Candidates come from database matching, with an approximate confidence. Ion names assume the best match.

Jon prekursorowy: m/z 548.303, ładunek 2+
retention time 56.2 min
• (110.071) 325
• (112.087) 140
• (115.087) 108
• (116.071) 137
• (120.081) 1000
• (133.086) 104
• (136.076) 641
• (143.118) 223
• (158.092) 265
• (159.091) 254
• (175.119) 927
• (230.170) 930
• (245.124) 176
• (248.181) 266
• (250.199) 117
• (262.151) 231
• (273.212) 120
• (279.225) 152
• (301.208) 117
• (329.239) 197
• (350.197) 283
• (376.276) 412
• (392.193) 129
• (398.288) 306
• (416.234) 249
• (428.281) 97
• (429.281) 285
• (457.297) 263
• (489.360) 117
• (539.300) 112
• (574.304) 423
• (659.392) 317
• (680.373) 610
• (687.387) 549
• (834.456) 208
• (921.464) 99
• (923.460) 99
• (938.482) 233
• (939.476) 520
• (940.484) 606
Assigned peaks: 175.119 is y1, 262.151 is y2, 680.373 is y6, 301.208 is b1, 416.234 is b2, 574.304 is b4, 687.387 is b5, 834.456 is b6, 158.092 is y1-17, 245.124 is y2-17, 392.193 is y3-17, 273.212 is a1, 659.392 is a5, 539.300 is precursor-18(2+), 112.087 is imm. R-17, 120.081 is imm. F, 230.170 is whole tag
Candidate sequences:
#1 [+229.1629]-ADTGLFSR (confident, 99%)
Modified residues: a TMT 6/10/11-plex tag on the N-terminus
Matched intensity: 53%
Bonds covered: 6 of 7
From protein: Tripartite motif-containing protein 29 (TRIM29, Q14134)
Neutral mass: 1094.591 Da
Residues whose order the peaks leave open: T3-G4

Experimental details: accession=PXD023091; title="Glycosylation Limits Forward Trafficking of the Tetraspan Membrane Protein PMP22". Organism of origin: Homo sapiens. Experimental condition: strain: HEK293; material: cell lysate; treatment: anti-myc co-immunoprecipitation (PMP22 bait); extract: anti-myc immunoprecipitate; method: TMT 6-plex, MudPIT LC-MS/MS. The enzyme used for digestion was trypsin. The data were collected using HCD fragmentation.